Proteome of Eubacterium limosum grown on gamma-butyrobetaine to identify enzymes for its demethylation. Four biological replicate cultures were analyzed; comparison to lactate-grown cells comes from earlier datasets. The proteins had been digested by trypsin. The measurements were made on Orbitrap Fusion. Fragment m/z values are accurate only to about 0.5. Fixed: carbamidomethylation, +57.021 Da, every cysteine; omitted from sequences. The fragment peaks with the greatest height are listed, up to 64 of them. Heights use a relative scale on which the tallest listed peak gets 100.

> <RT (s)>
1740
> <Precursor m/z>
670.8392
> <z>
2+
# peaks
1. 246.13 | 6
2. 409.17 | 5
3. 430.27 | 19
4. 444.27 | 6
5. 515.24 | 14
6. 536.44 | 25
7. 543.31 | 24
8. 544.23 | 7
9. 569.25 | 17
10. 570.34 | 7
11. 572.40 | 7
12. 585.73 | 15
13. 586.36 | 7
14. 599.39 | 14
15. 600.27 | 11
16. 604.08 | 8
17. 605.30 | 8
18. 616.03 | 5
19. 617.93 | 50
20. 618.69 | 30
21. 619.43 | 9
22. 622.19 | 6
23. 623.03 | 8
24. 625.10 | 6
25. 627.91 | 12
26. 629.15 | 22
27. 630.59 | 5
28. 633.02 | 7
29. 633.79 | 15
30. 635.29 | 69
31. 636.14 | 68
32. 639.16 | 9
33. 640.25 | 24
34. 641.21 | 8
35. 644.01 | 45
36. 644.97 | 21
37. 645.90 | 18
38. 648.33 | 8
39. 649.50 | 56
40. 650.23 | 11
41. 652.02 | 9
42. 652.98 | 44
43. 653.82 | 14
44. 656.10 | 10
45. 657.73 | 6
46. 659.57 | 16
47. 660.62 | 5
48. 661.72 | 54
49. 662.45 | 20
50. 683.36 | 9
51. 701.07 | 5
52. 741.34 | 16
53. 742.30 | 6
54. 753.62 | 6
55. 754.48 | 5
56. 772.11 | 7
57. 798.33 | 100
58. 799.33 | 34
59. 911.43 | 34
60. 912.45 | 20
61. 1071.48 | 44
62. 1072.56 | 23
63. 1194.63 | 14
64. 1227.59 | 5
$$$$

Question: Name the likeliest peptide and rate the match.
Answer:
1. IGVCLGTACYVK (very high, 99%)

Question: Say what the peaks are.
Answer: {"y2": 246.13, "y3": 409.17, "b4": 430.27, "a5": 515.24, "y9 2+": 536.44, "b5": 543.31, "b5 13C": 544.23, "y4": 569.25, "y4 13C": 570.34, "a6": 572.40, "y10 2+": 585.73, "y5-H2O": 622.19, "y5": 640.25, "y5 13C": 641.21, "parent-H2O 2+": 661.72, "b7-H2O": 683.36, "y6": 741.34, "y6 13C": 742.30, "y7": 798.33, "y7 13C": 799.33, "y8": 911.43, "y8 13C": 912.45, "y9": 1071.48, "y9 13C": 1072.56, "b11": 1194.63, "y11": 1227.59}

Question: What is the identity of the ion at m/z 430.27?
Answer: The annotation at m/z 430.27 is b4, which stands for the first 4 residues (IGVC), charge 1+.

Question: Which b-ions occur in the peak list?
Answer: b4, b5 and b11.